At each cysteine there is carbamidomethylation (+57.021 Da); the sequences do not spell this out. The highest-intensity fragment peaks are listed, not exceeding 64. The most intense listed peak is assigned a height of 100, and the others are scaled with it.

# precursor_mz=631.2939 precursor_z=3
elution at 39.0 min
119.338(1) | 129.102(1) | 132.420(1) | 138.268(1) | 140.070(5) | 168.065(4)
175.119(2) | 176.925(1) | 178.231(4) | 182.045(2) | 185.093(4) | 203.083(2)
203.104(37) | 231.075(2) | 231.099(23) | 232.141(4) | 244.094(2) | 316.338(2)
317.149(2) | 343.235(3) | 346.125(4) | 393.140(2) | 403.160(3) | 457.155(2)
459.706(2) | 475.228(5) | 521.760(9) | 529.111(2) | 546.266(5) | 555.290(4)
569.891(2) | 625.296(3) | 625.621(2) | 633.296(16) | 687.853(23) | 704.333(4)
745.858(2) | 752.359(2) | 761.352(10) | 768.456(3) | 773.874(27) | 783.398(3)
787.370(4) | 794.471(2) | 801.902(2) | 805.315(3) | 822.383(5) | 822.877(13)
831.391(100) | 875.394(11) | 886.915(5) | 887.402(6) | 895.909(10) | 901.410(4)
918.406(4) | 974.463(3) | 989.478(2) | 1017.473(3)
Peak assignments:
y1	175.119
a2	203.104
b2	231.099
y2	232.141
internal-NE	244.094
y6++	317.149
b3	346.125
b7++	403.160
b8++	459.706
y4	475.228
y5	546.266
parent-H2O+++	625.296
parent-NH3+++	625.621
y6	633.296
y13++	687.853
y7	704.333
y8	761.352
y15++	773.874
b7	805.315
y16-H2O++	822.383
y16-NH3++	822.877
y16++	831.391
y9	875.394
y17-H2O++	886.915
y17-NH3++	887.402
y17++	895.909
b8	918.406
y10	974.463
a9	989.478
b9	1017.473
Potential peptides:
- TEDGDMRLVNGASANEGR (99%)
Elemental formula: C73H122N26O31S
Monoisotopic mass: 1890.8490 Da
Share of listed intensity explained: 82%
Cleavages seen: 14 of 17
Precursor neutral mass: 1890.860 Da
Cleavage: one end was not made by the enzyme
Stretches of unproven order: G4-D5, M6-R7, N15-E16

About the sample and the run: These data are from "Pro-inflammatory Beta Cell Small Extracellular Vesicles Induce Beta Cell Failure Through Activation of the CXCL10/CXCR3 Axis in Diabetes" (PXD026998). Species: Mus musculus. Recorded for this sample: strain: MIN6; material: small extracellular vesicles from beta cells; treatment: pro-inflammatory cytokines. Cleaved with trypsin. Recorded with HCD fragmentation (instrument: Orbitrap Fusion Lumos).